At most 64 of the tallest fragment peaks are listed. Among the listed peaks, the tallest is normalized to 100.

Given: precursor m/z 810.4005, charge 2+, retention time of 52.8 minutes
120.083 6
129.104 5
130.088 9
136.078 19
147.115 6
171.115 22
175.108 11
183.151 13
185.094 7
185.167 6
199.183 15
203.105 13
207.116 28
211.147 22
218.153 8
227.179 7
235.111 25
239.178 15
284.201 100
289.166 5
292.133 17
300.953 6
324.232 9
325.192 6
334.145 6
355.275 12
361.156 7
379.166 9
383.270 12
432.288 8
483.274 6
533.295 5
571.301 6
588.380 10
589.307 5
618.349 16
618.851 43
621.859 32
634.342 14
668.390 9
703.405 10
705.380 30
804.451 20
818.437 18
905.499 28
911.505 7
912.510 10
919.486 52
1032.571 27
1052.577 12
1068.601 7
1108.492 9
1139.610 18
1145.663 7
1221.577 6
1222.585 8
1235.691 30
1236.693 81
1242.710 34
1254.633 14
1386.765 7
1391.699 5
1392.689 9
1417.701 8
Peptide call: TTYDSFTVATMINR
ID confidence: very strong, 99%
Mods: none | Molecular formula: C70H110N18O24S | Calculated monoisotopic mass: 1618.7661 Da | Precursor error: +12.5 ppm | Matched intensity: 20% | Taxon: Carnobacterium maltaromaticum | Neutral mass: 1618.786 Da | Order taken from the database: M11-I12, N13-R14
Identified fragments: immonium F (120.083), immonium Y (136.078), a2 (175.108), b2-H2O (185.094), b2 (203.105), y2 (289.166), y4 (533.295), y5 (634.342), y6 (705.380), y7 (804.451), y8 (905.499), y9 (1052.577), y10 (1139.610), y11 (1254.633), y12 (1417.701)
Probable co-eluting peptide: VAIVPAGVSELVAAGHK, charge 2, m/z 809.48; its peaks: y1 (147.115), b2 (171.115), b3 (284.201), b4 (383.270), y5 (483.274), y9 (911.505), y13 (1235.691)

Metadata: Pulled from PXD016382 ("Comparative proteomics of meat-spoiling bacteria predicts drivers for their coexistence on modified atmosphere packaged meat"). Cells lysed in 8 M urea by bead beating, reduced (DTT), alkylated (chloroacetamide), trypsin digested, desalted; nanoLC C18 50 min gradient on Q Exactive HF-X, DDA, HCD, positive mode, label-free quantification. enzyme=trypsin. The instrument in this experiment was Q Exactive HF-X; ions were fragmented by HCD.